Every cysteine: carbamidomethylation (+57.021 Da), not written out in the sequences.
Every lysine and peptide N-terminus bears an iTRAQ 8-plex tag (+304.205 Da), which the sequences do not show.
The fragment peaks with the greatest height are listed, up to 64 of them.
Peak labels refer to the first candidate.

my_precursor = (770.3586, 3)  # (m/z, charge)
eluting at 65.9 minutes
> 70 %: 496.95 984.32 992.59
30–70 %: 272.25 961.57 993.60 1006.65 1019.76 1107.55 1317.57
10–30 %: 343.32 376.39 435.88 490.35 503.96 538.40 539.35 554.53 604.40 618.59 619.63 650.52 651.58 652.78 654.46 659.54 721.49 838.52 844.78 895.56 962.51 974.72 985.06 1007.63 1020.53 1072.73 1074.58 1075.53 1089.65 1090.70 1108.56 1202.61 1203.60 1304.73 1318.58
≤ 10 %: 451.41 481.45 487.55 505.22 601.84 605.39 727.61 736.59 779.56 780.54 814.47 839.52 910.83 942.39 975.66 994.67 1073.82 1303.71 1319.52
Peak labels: 272.25 is y2 +PR; 343.32 is y3 +A; 490.35 is y4 +F; 604.40 is y5 +N; 838.52 is y7 +SF; 895.56 is y8 +G; 992.59 is y9 +P; 496.95 is y9++; 1107.55 is y10 +D; 554.53 is y10++; 618.59 is y11++ +Q; 539.35 is b2 +AY; 654.46 is b3 +D; 814.47 is b4 +C; 961.57 is b5 +M[Oxidation]; 1074.58 is b6 +L; 1202.61 is b7 +Q; 601.84 is b7++; 1317.57 is b8 +D; 659.54 is b8++; 736.59 is b10++ +PG; 984.32 is b14++; 1019.76 is b15++ +A; 650.52 is b8-H2O++; 727.61 is b10-H2O++; 376.39 is b1 or y6++; 605.39 is y5 M+1; 839.52 is y7 M+1; 962.51 is b5 M+1; 993.60 is y9 M+1; 1075.53 is b6 M+1; 1108.56 is y10 M+1; 1203.60 is b7 M+1; 1318.58 is b8 M+1
Top candidate: AYDCM[Oxidation]LQDPGSFNFAPR
Match confidence: 99%
PTMs: oxidation on M5
Calculated monoisotopic mass: 2308.0559 Da
Precursor error: -0.9 ppm
Share of listed intensity explained: 70%
Measured neutral mass: 2308.054 Da
Stretches of unproven order: A1-Y2, S11-F12, P16-R17

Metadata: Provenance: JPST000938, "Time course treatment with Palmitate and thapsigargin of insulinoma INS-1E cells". Sampled organism(s): Rattus rattus. The sample: material: INS-1E insulinoma cells; strain: INS-1E. The enzyme used for digestion was trypsin. MS2 spectra: CID, acquired on LTQ Orbitrap Velos. Fragment tolerance: 0.5 m/z.